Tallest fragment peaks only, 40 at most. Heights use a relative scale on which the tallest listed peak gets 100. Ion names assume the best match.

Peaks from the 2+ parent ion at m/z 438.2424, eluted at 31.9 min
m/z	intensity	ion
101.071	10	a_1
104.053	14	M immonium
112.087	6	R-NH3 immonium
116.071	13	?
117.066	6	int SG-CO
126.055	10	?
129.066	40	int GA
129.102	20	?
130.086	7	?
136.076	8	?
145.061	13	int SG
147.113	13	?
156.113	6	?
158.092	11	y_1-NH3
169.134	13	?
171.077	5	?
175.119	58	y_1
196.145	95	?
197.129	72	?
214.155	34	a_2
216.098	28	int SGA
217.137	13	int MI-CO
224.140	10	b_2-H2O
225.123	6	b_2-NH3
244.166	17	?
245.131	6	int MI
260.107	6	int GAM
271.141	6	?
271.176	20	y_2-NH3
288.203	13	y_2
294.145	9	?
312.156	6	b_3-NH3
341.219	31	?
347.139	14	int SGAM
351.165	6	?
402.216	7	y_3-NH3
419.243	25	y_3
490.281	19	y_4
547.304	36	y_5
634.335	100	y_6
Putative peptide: QISGAMIR
Confidence in the match: 0.99
Alternatives: none in contention
Elemental formula: C36H66N12O11S | Error: +0.9 ppm | Intensity explained: 60% | Bonds covered: 6 of 7 | Neutral mass: 874.470 Da | Stretches of unproven order: Q1-I2

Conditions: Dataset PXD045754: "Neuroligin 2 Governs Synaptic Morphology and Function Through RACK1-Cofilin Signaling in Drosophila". Sample source (organism): Drosophila melanogaster. Conditions of this sample: extract: affinity pull-down. Digestion of the proteins employed trypsin. The instrument in this experiment was Q Exactive; ions were fragmented by HCD.